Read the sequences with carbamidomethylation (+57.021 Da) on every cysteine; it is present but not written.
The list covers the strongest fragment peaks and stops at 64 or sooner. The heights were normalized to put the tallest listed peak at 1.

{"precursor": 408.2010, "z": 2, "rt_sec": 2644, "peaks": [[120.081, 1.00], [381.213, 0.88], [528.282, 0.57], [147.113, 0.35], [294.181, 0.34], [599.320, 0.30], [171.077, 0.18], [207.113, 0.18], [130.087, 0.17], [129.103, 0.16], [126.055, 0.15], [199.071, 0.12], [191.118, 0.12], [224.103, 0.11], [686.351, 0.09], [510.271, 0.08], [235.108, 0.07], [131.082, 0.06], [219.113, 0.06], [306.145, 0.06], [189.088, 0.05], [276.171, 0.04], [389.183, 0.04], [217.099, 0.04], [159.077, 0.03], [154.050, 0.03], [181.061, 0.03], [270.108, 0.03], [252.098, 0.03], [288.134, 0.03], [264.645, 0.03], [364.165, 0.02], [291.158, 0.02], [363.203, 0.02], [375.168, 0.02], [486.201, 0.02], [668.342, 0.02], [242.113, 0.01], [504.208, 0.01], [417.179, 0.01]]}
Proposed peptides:
1) ESAFSFK [0.99]
Formula: C38H54N8O12
Theoretical neutral mass: 814.3861 Da
Cleavages seen: 6 of 6
From protein: COP9 signalosome complex subunit 8 (COPS8, Q99627)
Precursor neutral mass: 814.387 Da
Residues whose order the peaks leave open: none
Identified fragments: 147.113 (y1), 294.181 (y2), 381.213 (y3), 528.282 (y4), 264.645 (y4++), 599.320 (y5), 686.351 (y6), 129.103 (y1-H2O), 130.087 (y1-NH3), 276.171 (y2-H2O), 363.203 (y3-H2O), 510.271 (y4-H2O), 291.158 (y5-H2O++), 668.342 (y6-H2O), 199.071 (b2-H2O), 270.108 (b3-H2O), 417.179 (b4-H2O), 504.208 (b5-H2O), 189.088 (a2), 131.082 (internal-SA-CO), 159.077 (internal-SA), 191.118 (internal-AF-CO), 207.113 (internal-FS-CO), 217.099 (internal-FS-H2O), 219.113 (internal-AF), 235.108 (internal-FS), 288.134 (internal-SAF-H2O), 306.145 (internal-SAF), 120.081 (immonium F)

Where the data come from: The sample comes from Homo sapiens. The fragmentation method was HCD.